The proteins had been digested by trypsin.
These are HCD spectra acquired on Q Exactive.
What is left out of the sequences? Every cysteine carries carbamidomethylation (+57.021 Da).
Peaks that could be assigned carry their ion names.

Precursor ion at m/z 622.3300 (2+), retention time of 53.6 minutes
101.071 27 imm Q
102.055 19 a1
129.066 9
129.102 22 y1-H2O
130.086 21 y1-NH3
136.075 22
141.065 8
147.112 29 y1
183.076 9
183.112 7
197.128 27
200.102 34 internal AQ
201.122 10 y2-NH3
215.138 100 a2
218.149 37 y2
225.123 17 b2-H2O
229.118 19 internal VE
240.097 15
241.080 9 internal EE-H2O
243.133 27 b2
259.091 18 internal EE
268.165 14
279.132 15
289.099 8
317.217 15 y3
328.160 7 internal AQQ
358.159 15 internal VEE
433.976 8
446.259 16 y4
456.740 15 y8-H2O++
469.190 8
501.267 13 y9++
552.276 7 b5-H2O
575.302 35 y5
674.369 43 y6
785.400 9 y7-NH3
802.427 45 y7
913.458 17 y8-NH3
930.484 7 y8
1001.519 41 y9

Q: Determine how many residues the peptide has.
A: Its length is 11 residues.

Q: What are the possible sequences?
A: ELAQQVEEVAK (0.99)

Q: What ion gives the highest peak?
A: The signal at m/z 215.138 is annotated a2: the first 2 residues (EL), charge 1+, minus CO.

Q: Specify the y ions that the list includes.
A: y1, y2, y3, y4, y5, y6, y7, y8 and y9.

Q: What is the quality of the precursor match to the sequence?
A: m/z (calc) = 622.3301; error = -0.1 ppm.